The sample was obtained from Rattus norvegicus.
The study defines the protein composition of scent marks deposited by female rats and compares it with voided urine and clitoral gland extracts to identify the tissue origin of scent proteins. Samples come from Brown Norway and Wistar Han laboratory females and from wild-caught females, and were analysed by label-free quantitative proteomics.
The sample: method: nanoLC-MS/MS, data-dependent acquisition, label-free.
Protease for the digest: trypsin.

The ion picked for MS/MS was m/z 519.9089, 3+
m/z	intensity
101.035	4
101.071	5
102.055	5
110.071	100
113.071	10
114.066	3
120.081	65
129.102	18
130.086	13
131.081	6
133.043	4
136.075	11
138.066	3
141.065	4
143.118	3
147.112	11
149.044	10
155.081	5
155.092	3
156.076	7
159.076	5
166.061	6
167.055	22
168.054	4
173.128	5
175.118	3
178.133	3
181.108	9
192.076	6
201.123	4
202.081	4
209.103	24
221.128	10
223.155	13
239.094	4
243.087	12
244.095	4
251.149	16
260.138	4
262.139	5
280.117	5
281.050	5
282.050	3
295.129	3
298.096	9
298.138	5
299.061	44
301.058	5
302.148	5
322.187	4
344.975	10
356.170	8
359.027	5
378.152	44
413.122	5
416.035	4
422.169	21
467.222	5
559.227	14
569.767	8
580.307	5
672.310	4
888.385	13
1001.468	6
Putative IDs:
1. (carb)-GTFAHLSELHC(cam)DK, low
Measured neutral mass: 1556.705 Da
Fragment annotation: b1 101.035, immonium E 102.055, immonium H 110.071, immonium F 120.081, y1-H2O 129.102, y1-NH3 130.086, immonium C(cam) 133.043, y1 147.112, b2 202.081, y2 262.139, y4++ 280.117, int(AHL) 322.187, int(FAH) 356.170, int(HC(cam)D) 413.122, y3 422.169, int(HLSE) 467.222, y4 559.227, y9++ 569.767, y5 672.310, y7 888.385, y8 1001.468